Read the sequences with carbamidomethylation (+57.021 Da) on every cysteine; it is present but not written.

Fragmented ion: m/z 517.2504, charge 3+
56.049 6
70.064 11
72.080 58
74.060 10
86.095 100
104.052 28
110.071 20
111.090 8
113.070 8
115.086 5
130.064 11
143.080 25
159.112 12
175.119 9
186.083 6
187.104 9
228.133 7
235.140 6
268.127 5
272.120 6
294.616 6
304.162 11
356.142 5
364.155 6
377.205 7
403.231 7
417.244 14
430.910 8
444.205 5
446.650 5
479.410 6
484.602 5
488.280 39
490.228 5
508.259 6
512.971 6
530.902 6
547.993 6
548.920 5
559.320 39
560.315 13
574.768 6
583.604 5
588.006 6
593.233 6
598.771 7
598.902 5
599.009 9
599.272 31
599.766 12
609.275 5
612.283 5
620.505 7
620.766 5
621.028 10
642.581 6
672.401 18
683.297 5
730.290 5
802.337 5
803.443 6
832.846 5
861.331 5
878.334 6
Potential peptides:
- AAEMNETMLAALER	high, 99%
Explained intensity: 44% | Backbone bonds with an ion: 9 of 13 | Source protein: Poly(3-hydroxyalkanoate) polymerase subunit PhaE (phaE, I3R9Z3) | Residues: 13-26 | Observed mass: 1548.729 Da | Termini: one end was not made by the enzyme
Peaks accounted for: {"74.060": "imm(T)", "86.095": "imm(L/I)", "104.052": "imm(M)", "115.086": "a2", "143.080": "b2", "175.119": "y1", "272.120": "b3", "304.162": "y2", "417.244": "y3", "488.280": "y4", "508.259": "y9-H2O(2+)", "559.320": "y5", "672.401": "y6", "803.443": "y7", "878.334": "b8"}

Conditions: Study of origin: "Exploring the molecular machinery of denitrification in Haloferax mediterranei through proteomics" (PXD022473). Organism(s): Haloferax mediterranei ATCC 33500. The sample: strain: R-4 (ATCC 33500); material: membrane fraction (detergent micelles); genotype: wild type; treatment: anaerobic with 50 mM nitrate (denitrifying); time: 6 days anaerobic incubation; medium: 20% salt water with 0.5% yeast extract; extract: Triton X-100 solubilised membrane proteins; method: reversed-phase peptide LC, positive ESI QTOF, Auto MS/MS. Digestion was done with trypsin. Fragmentation technique: CID.